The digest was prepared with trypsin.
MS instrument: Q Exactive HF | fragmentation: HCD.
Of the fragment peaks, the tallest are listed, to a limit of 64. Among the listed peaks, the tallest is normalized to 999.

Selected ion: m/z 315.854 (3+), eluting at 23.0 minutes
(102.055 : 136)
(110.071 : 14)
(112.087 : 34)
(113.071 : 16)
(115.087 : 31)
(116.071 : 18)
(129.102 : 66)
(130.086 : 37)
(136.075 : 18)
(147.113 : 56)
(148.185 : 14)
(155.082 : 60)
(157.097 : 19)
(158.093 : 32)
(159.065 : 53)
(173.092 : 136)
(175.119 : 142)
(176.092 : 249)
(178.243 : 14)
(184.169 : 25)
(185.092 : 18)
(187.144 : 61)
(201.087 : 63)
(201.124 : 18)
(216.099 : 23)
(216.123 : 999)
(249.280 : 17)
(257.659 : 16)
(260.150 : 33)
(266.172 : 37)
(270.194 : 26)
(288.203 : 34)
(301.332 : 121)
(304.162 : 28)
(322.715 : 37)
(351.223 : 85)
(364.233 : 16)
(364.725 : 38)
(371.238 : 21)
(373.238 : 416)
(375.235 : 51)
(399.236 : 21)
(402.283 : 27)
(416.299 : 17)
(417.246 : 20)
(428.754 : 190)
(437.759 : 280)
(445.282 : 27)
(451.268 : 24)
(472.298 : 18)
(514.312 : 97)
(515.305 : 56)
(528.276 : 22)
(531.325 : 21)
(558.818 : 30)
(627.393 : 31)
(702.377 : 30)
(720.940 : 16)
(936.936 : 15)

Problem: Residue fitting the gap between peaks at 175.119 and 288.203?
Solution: The two peaks differ by 113.084; this matches leucine or isoleucine (L/I), residue mass 113.084.

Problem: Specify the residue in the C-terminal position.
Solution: Arginine, written R.

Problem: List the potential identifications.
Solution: {"AETIRSLR": 0.99}

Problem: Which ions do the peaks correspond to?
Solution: y6 2+ (373.238) | y7 2+ (437.759) | y7-H2O 2+ (428.754) | y1 (175.119) | a2 (173.092) | immonium E (102.055) | y4-NH3 (514.312) | b2 (201.087) | y3 (375.235) | y6-NH3 2+ (364.725) | y4 2+ (266.172) | y5 2+ (322.715) | immonium R-NH3 (112.087) | y2 (288.203) | y1-NH3 (158.093) | y5-NH3 (627.393) | y2-H2O (270.194) | internal TIR (371.238) | y6-H2O 2+ (364.233) | y4-NH3 2+ (257.659)

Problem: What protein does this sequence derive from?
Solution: Synapsin-1 (Syn1, O88935), residues 690 to 697; it is shared, with other genes numbering 1.